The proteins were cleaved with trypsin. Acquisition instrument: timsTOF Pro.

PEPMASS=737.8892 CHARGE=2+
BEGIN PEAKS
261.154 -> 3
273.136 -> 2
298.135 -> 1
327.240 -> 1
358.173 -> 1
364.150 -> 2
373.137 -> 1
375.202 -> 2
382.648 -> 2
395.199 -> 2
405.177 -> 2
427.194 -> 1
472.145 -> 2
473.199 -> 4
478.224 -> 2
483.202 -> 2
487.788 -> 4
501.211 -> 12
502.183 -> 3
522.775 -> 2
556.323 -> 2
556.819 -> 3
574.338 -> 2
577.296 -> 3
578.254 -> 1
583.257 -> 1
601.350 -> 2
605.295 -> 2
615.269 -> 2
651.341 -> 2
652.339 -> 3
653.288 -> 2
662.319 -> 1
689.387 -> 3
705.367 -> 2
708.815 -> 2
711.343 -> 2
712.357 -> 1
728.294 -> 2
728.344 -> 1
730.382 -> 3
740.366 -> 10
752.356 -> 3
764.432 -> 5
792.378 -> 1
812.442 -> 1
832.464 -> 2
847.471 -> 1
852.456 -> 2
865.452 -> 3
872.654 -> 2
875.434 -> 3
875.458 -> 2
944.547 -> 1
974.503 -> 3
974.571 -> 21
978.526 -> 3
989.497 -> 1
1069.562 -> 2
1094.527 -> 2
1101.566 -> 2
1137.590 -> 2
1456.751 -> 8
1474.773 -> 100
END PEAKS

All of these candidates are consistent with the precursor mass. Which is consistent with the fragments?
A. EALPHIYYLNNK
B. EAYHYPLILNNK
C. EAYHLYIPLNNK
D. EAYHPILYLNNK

The peptide is EAYHPILYLNNK (D).

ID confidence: near certain
Interpreted peaks: 261.154: y2, 375.202: y3, 651.341: y5, 764.432: y6, 974.571: y8, 487.788: y8++, 556.323: y9++, 364.150: b3, 501.211: b4, 711.343: b6, 358.173: y3-NH3, 483.202: b4-H2O, 1474.773: precursor